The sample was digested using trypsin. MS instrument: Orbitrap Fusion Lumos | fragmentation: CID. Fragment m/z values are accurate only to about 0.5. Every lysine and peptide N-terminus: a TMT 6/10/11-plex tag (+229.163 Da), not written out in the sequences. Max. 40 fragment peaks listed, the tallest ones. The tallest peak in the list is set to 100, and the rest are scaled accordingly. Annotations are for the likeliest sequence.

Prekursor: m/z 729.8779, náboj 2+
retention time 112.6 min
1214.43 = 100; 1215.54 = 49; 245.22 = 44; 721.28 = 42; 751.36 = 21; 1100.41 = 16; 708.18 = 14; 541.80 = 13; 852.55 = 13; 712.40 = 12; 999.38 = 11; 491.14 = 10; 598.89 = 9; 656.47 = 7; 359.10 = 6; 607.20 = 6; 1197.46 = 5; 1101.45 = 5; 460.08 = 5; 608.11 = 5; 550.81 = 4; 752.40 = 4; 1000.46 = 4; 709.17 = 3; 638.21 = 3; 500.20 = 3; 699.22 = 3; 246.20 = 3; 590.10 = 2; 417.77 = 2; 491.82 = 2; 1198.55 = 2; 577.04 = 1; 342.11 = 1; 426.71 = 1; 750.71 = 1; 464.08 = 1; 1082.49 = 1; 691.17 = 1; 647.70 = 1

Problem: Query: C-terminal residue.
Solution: Glutamate (E)

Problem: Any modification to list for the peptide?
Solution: No reportable modification.

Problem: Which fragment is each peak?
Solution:
245.22	y2+
359.10	y3+
460.08	y4+
491.14	b3+
590.10	y5-NH3+
607.20	y5+
638.21	b4+
691.17	y6-NH3+
708.18	y6+
709.17	y6+ 13C
751.36	b5+
752.40	b5+ 13C
852.55	b6+
999.38	b7+
1000.46	b7+ 13C
1082.49	b8-H2O+
1100.41	b8+
1101.45	b8+ 13C
1197.46	b9-NH3+
1198.55	b9-NH3+ 13C
1214.43	b9+
1215.54	b9+ 13C

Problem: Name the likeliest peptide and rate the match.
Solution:
1. GFGFITFTNPE (prob. 0.99)

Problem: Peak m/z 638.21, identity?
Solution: The ion observed at m/z 638.21 is b4+. It represents the first 4 residues (GFGF), charge 1+.

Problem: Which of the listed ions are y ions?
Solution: y2, y3, y4, y5 and y6.